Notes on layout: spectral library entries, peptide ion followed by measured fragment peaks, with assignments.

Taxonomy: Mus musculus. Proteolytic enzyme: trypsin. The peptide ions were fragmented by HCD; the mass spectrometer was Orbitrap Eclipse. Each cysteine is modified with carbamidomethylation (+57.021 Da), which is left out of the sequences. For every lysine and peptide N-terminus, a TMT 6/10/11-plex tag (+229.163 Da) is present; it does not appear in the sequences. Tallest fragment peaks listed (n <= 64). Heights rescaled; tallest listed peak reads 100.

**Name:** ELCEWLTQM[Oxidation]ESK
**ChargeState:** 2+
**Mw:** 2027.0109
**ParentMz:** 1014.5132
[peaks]
110.071,9 | 120.081,9 | 136.076,9 | 158.092,6 | 173.149,6 |
175.119,16 | 175.156,3 | 176.160,5 | 181.572,11 | 181.579,3 |
186.153,6 | 188.159,10 | 195.076,2 | 213.087,2 | 226.119,3 |
230.170,100 [cleaved tag] | 248.181,7 | 255.145,2 | 273.212,5 | 301.207,3 |
301.244,5 | 315.259,8 | 317.202,3 | 329.238,4 | 331.218,10 [a1] |
343.254,10 | 358.228,2 | 359.212,16 [b1] | 361.183,7 | 376.275,25 [y1] |
393.233,2 | 402.255,3 | 416.188,4 | 430.249,8 | 446.244,3 |
456.338,2 | 463.307,5 [y2] | 471.312,3 | 472.296,2 [b2] | 473.328,2 |
503.285,4 | 549.322,3 | 577.317,4 | 593.312,3 | 618.401,6 |
666.347,4 | 705.375,4 | 708.339,3 | 736.369,4 | 761.369,5 [b4] |
765.417,3 | 819.418,5 | 862.459,3 | 881.390,5 | 884.445,3 |
890.454,6 | 907.469,3 | 940.478,3 | 947.450,3 [b5] | 948.464,3 |
950.472,6 [y6-H2O] | 1025.522,3 | 1053.516,5 | 1064.563,3
Assignment confidence: 99%

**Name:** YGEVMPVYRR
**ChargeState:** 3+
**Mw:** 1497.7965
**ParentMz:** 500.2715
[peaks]
110.071,68 | 120.081,61 | 136.076,26 [immonium Y] | 156.077,11 | 158.092,10 [y1-NH3] |
159.113,8 | 169.133,13 | 175.119,47 [y1] | 181.572,11 | 188.159,7 |
197.128,9 | 230.170,100 [cleaved tag] | 248.181,20 | 273.212,8 | 294.148,7 |
301.207,8 | 329.239,10 | 330.171,16 | 330.505,17 | 338.182,9 |
343.254,10 | 345.706,15 [y5^2] | 376.276,57 | 393.233,12 [b1] | 414.291,9 |
416.234,9 | 429.266,14 | 430.250,8 | 440.220,9 | 450.255,19 [b2] |
456.265,16 | 458.281,9 | 463.307,7 | 472.308,8 | 473.255,10 |
473.328,10 | 477.256,9 [y3-NH3] | 489.359,17 | 494.752,7 | 509.251,7 |
516.293,9 [internal PVYR] | 530.277,16 | 534.303,18 | 543.325,8 | 544.328,10 |
551.302,27 [a3] | 566.264,8 | 566.765,11 | 576.325,7 [y4-NH3] | 579.297,99 [b3] |
604.387,8 | 618.312,12 | 623.786,8 | 630.371,8 | 631.324,8 |
650.371,16 [a4] | 659.319,7 | 673.377,25 [y5-NH3] | 678.365,37 [b4] | 690.404,16 [y5] |
731.395,10 | 738.441,7 | 804.418,7 [y6-NH3] | 809.405,10 [b5]
Assignment confidence: 99%

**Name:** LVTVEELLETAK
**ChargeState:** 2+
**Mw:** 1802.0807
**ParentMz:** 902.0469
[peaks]
110.071,7 | 120.081,4 | 136.076,5 | 173.128,3 [internal VT-CO] | 173.149,6 |
175.119,4 | 175.156,3 | 176.159,4 | 181.575,26 | 186.153,4 |
188.159,5 | 197.128,3 | 201.123,4 [internal VT] | 229.118,2 [internal VE] | 230.170,100 [cleaved tag] |
248.180,3 | 259.092,3 [internal EE] | 315.259,30 [a1] | 331.218,3 | 343.254,53 [b1] |
358.161,3 [internal VEE] | 359.213,5 | 372.177,2 [internal EEL] | 376.276,30 [y1] | 414.328,8 [a2] |
442.250,3 | 442.323,26 [b2] | 447.313,14 [y2] | 499.344,5 | 515.375,3 [a3] |
525.359,5 [b3-H2O] | 543.370,26 [b3] | 548.360,16 [y3] | 555.333,2 | 614.445,4 [a4] |
624.428,4 [b4-H2O] | 642.439,12 [b4] | 677.403,11 [y4] | 743.487,3 [a5] | 771.482,14 [b5] |
790.488,8 [y5] | 805.440,4 | 872.527,4 | 881.010,3 | 893.543,4 |
904.574,7 | 1013.609,11 [b7] | 1014.610,16 [y7-H2O] | 1032.614,4 [y7] | 1126.692,4 [b8] |
1127.695,9 | 1161.656,3 [y8] | 1162.661,9 | 1256.738,9 | 1260.728,3 [y9] |
1261.721,4 [y9 M+1] | 1339.771,3 | 1357.785,2 | 1361.778,2 [y10] | 1362.775,9 |
1461.844,8 | 1645.966,4 | 1646.965,5 | 1648.974,4
Assignment confidence: 99%